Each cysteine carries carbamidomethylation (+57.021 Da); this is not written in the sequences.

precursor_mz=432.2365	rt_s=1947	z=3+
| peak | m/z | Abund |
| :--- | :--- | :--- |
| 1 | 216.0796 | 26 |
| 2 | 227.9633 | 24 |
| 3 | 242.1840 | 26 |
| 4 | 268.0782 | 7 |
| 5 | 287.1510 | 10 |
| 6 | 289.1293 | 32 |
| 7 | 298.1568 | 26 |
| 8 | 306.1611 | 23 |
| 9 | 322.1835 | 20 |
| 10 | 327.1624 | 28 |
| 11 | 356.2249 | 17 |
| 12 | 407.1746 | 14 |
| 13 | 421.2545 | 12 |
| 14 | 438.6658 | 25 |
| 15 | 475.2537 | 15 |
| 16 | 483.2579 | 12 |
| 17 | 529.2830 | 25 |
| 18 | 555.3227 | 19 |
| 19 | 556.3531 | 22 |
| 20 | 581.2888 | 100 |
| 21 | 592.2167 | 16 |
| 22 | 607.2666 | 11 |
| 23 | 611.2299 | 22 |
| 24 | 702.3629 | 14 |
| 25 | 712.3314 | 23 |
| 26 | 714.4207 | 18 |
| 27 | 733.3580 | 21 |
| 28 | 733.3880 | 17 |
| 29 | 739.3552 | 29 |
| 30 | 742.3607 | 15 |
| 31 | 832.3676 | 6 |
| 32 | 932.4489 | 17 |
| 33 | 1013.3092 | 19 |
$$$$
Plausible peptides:
  LKNVTGTCVFR [99%]
Formula: C56H95N17O16S
Calculated monoisotopic mass: 1293.6863 Da
Error: +1.0 ppm
Intensity explained: 36%
Backbone bonds with an ion: 6 of 10
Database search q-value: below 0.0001
Protein: SprB (sprB, A1E5U5)
Position in protein: 255-265
Precursor neutral mass: 1293.688 Da
Order taken from the database: L1-K2, V4-T5, G6-T7, F10-R11
Peak annotations: b2 at 242.1840; y2 at 322.1835; b3 at 356.2249; internal CVF at 407.1746; y3 at 421.2545; b5 at 556.3531; y4 at 581.2888; b7 at 714.4207; y6 at 739.3552

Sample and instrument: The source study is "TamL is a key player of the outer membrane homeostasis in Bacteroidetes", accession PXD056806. Organism of origin: Flavobacterium johnsoniae. The sample: medium: CYE medium. Protease: trypsin. MS used: timsTOF Pro.